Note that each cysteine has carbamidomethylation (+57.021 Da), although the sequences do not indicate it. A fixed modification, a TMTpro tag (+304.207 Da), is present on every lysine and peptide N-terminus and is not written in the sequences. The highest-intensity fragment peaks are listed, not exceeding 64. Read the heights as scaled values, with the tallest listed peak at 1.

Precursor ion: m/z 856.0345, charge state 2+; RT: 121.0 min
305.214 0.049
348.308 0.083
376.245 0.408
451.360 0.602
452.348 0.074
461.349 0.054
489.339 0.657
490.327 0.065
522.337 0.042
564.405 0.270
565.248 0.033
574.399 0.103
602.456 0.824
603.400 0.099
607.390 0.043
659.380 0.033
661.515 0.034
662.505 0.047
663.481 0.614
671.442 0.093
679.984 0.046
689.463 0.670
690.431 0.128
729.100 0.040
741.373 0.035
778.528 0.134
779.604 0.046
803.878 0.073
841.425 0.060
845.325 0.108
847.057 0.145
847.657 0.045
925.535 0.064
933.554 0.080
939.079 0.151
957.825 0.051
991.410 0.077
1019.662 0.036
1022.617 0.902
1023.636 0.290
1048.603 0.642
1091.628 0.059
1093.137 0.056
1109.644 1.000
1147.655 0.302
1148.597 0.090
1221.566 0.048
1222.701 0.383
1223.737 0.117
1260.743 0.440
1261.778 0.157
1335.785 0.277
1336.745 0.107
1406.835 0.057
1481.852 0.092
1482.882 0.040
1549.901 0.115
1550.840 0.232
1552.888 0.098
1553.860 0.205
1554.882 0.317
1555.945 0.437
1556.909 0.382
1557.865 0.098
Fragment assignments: 564.405 is y2 | 663.481 is y3 | 778.528 is y4 | 925.535 is y5 | 1022.617 is y6 | 1109.644 is y7 | 1222.701 is y8 | 1335.785 is y9 | 376.245 is b1 | 489.339 is b2 | 689.463 is b4 | 933.554 is b6 | 1048.603 is b7 | 1147.655 is b8 | 1260.743 is b9 | 1091.628 is y7-H2O | 659.380 is y9-H2O^2+ | 671.442 is b4-H2O | 461.349 is a2 | 574.399 is a3 | 847.057 is precursor-H2O^2+ | 305.214 is intact tag | 1023.636 is y6 13C
Rank 1: ALISPFDVIK, confident, 99%
Chemical formula: C69[13C]14H137N13[15N]4O20; Intensity explained: 58%; Source protein: Mitochondrial thiamine pyrophosphate carrier (SLC25A19, Q9HC21); Protein positions: 31-40; Organism: Homo sapiens

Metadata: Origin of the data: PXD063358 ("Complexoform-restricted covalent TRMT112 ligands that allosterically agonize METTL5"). Sampled organism(s): Homo sapiens. Digestion enzyme: trypsin. The fragments were produced by CID.